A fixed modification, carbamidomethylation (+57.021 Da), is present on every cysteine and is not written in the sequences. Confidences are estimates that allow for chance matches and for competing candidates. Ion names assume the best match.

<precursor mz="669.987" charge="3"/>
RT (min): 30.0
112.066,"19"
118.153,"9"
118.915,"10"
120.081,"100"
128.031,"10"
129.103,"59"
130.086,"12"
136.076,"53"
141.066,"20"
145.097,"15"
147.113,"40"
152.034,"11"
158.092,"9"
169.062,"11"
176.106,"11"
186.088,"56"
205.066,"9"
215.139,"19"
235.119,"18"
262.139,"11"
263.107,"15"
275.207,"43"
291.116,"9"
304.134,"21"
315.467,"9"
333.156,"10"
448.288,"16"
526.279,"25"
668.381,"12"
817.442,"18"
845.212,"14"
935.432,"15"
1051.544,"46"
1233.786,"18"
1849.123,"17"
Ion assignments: {"immonium F": 120.081, "y1-H2O": 129.103, "y1-NH3": 130.086, "immonium Y": 136.076, "y1": 147.113, "a2": 158.092, "b2-NH3": 169.062, "b2": 186.088, "internal-PH": 235.119, "y2": 275.207, "b3": 333.156, "y9++": 526.279, "y7": 817.442, "y9": 1051.544}
Peptide call: ANFTGSYTDPHINEADKK (good)
Chemical formula: C87H130N24O31 | Theoretical neutral mass: 2006.9334 Da | Explained intensity: 63% | Bonds covered: 6 of 17 | Source protein: Outer membrane protein beta-barrel domain-containing protein (TPE_0627, S5ZYJ0) | Location: 33-50

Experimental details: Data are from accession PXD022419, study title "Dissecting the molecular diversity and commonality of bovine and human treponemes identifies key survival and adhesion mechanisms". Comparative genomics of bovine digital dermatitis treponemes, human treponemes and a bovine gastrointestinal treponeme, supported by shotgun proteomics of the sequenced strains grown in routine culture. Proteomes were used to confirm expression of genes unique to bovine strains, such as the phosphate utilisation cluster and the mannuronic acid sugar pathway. Experimental condition: organism: Treponema pedis; material: cell pellet. Peptides were produced with trypsin as the protease. Spectrometer: Q Exactive.